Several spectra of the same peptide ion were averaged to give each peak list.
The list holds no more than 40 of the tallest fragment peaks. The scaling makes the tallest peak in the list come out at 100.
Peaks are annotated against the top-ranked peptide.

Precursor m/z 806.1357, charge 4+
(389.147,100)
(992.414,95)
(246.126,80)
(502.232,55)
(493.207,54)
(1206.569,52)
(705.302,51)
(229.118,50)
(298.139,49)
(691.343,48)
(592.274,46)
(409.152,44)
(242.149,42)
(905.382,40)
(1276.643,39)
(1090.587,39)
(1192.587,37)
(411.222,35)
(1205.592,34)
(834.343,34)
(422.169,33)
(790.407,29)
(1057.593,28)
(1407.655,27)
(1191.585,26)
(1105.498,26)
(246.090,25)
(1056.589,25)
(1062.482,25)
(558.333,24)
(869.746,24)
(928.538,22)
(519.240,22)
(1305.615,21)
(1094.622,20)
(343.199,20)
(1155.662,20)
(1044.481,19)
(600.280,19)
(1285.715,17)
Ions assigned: y3 at 422.169; y4 at 493.207; y5 at 592.274; y6 at 691.343; y7 at 790.407; y11 at 1205.592; y12 at 1276.643; y13 at 1407.655; y26^3+ at 869.746; b2 at 229.118; b3 at 389.147; b4 at 502.232
Top candidate: DIC[Carbamidomethyl]LIPASAHGTN[Deamidated]PASAHMAGMQVVVVAC[Carbamidomethyl]DK, good, 90%
Calculated monoisotopic mass: 3220.5137 Da | Share of listed intensity explained: 36% | Protein: Glycine dehydrogenase (decarboxylating) (gcvP, P33195) | Protein positions: 596-626

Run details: The sample is from Escherichia coli. Ion dissociation was performed by HCD.